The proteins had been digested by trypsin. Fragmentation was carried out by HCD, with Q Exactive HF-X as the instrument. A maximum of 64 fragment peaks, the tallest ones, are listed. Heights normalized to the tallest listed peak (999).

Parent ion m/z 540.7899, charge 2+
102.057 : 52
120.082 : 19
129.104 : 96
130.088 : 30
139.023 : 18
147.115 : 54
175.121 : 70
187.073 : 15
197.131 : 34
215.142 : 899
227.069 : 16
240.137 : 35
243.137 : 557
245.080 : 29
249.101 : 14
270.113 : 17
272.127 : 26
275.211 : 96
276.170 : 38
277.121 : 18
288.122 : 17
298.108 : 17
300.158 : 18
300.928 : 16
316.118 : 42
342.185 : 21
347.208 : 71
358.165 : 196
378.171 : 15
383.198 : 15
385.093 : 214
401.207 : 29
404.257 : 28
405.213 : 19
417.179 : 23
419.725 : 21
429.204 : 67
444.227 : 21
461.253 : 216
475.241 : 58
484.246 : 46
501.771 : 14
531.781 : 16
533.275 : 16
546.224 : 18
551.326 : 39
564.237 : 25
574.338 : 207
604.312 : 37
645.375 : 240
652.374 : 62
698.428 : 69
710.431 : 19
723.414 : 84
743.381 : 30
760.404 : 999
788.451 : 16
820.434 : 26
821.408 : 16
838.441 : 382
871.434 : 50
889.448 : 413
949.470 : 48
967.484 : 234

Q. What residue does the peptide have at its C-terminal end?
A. That is lysine (K).

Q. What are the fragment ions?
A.
  147.115 y1
  275.211 y2
  404.257 y3
  551.326 y4
  276.170 y4++
  652.374 y5
  723.414 y6
  838.441 y7
  419.725 y7++
  967.484 y8
  484.246 y8++
  243.137 b2
  358.165 b3
  429.204 b4
  129.104 y1-H2O
  130.088 y1-NH3
  820.434 y7-H2O
  821.408 y7-NH3
  949.470 y8-H2O
  475.241 y8-H2O++
  215.142 a2
  401.207 a4
  531.781 p-H2O++
  187.073 DA internal
  227.069 ED-H2O internal
  245.080 ED internal
  270.113 DAT-H2O internal
  277.121 FE internal
  288.122 DAT internal
  298.108 EDA-H2O internal
  316.118 EDA internal
  378.171 TFE internal
  102.057 immonium E
  120.082 immonium F

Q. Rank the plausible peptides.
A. IEDATFEKK (confidence 99%)

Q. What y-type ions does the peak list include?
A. y1, y2, y3, y4, y5, y6, y7 and y8.